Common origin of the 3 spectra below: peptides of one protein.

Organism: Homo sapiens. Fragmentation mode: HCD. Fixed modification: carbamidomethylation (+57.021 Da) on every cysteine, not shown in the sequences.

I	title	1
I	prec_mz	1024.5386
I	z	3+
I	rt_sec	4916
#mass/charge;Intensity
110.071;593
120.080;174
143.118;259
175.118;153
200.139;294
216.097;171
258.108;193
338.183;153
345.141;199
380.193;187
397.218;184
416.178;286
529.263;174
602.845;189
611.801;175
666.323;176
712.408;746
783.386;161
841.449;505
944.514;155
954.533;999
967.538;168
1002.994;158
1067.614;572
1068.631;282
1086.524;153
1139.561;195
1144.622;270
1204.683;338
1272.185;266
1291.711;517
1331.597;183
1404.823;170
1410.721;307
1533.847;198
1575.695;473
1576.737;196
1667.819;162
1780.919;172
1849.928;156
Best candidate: SQEALHTQMLTAVQEISHLIEPLANAAR
Probability correct: 99%
Explained peaks:
mz,ion
110.071,immonium H
175.118,y1
216.097,b2
258.108,QE internal
338.183,ISH internal
345.141,b3
416.178,b4
529.263,b5
602.845,y11²⁺
611.801,b11-H2O²⁺
666.323,b6
712.408,y7
841.449,y8
954.533,y9
1002.994,b18²⁺
1067.614,y10
1139.561,b10
1144.622,y21-NH3²⁺
1204.683,y11
1272.185,y23²⁺
1291.711,y12
1404.823,y13
1410.721,b13
1533.847,y14
1667.819,b15
1780.919,b16
1849.928,b17-H2O

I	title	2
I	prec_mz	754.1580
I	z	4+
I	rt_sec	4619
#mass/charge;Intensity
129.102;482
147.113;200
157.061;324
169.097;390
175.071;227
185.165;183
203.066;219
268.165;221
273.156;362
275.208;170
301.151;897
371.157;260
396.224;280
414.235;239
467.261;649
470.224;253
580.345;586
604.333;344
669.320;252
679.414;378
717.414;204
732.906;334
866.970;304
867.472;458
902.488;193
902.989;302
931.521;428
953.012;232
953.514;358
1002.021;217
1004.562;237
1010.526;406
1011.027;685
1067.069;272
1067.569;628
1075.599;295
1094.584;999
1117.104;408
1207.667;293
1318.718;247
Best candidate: SDPAVQAIVLDTASDVLDKASSLIEEAKK
Probability correct: 99%
Explained peaks:
mz,ion
129.102,y1-H2O
147.113,y1
175.071,a2
203.066,b2
268.165,PAV internal
275.208,y2
371.157,b4
396.224,PAVQ internal
467.261,PAVQA internal
470.224,b5
580.345,PAVQAI internal
604.333,y5
669.320,b7
717.414,y6
866.970,y16²⁺
867.472,y16²⁺ 13C
902.488,y17²⁺
902.989,y17²⁺ 13C
953.012,y18²⁺
953.514,y18²⁺ 13C
1002.021,y19-NH3²⁺
1004.562,y9
1010.526,y19²⁺
1011.027,y19²⁺ 13C
1067.069,y20²⁺
1067.569,y20²⁺ 13C
1075.599,y10
1318.718,y12

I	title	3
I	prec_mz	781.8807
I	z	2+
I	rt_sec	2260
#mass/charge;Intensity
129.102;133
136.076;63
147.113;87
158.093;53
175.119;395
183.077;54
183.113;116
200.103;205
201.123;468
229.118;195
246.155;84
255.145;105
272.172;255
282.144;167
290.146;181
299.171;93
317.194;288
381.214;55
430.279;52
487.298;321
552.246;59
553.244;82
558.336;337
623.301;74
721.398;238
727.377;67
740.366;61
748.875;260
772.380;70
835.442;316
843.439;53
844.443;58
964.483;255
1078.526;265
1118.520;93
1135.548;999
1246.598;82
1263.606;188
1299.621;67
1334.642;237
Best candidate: EVAQGNENYAGIAAR
Probability correct: 99%
Explained peaks:
mz,ion
136.076,immonium Y
158.093,y1-NH3
175.119,y1
200.103,AQ internal
201.123,a2
229.118,b2
246.155,y2
282.144,b3-H2O
299.171,VAQ internal
317.194,y3
430.279,y4
487.298,y5
558.336,y6
623.301,y12-H2O²⁺
721.398,y7
835.442,y8
964.483,y9
1078.526,y10
1118.520,y11-NH3
1135.548,y11
1263.606,y12
1334.642,y13

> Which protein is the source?
Talin-1 (TLN1, Q9Y490).